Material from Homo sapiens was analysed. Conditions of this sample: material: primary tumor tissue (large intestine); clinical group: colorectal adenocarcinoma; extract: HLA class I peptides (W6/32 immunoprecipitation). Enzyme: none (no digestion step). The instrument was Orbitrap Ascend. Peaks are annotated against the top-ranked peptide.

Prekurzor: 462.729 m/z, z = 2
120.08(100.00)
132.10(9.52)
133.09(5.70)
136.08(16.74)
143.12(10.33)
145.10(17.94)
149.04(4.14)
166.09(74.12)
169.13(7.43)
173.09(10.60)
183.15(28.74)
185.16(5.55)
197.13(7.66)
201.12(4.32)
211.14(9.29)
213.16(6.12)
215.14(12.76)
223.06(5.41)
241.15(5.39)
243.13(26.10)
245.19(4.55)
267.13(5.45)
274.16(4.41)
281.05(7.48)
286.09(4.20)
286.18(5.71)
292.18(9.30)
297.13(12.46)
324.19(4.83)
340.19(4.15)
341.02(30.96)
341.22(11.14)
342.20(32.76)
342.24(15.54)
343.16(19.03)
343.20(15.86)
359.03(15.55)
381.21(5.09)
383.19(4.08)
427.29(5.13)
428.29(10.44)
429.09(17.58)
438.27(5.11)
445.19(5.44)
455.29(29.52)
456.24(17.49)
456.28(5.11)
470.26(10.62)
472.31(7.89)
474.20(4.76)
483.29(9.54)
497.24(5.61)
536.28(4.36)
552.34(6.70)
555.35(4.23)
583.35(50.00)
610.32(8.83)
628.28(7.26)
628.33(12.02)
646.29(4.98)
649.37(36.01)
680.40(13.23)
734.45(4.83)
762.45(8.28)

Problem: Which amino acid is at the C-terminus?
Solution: F, that is, phenylalanine.

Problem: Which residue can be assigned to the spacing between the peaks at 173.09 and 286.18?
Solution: The residue matching the gap of 113.09 is leucine or isoleucine (L/I), residue mass 113.08.

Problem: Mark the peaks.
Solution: 120.08 [imm. F] | 145.10 [a2] | 166.09 [y1] | 173.09 [b2] | 286.18 [b3] | 297.13 [y2] | 341.22 [IGIG internal] | 343.16 [GIGD internal] | 343.20 [b4] | 428.29 [a5] | 438.27 [b5-H2O] | 456.28 [b5] | 610.32 [b7-H2O] | 628.33 [b7]

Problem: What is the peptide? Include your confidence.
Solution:
1. TAIGIGDMF	secure, 99%

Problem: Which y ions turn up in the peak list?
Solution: y1 and y2.

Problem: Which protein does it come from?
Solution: Collagen alpha-2(VI) chain (COL6A2, P12110), residues 755 to 763.

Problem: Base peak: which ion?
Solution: The signal at m/z 120.08 is annotated imm. F: the immonium ion of phenylalanine.